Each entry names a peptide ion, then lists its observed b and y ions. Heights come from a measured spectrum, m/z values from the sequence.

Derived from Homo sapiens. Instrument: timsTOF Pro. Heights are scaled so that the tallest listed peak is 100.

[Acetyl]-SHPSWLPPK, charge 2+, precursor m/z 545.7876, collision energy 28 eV
267.1088	95	b2
341.2183	100	y3
451.1936	80	b4
637.2729	14	b5
640.3817	14	y5
750.3569	34	b6
824.4665	68	y7

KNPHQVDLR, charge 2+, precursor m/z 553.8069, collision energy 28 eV
243.1452	100	b2
288.2030	71	y2
477.2568	82	b4
502.2984	29	y4
605.3154	38	b5
630.3569	39	y5
767.4159	63	y6
819.4108	31	b7
864.4686	86	y7
978.5115	29	y8

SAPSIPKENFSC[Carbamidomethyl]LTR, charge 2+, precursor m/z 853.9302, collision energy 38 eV
343.1612	94	b4
456.2453	37	b5
681.3930	100	b7
1251.6150	79	y10
1451.7311	76	y12

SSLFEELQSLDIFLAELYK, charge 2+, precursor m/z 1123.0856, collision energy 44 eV
288.1554	50	b3
310.1761	45	y2
552.3028	59	y4
564.2664	57	b5
623.3399	71	y5
693.3090	38	b6
806.3931	27	b7
883.4924	79	y7
934.4517	45	b8
1021.4836	48	b9
1111.6034	46	y9
1224.6875	44	y10
1311.7195	100	y11
1362.6787	12	b12
1681.9047	29	y14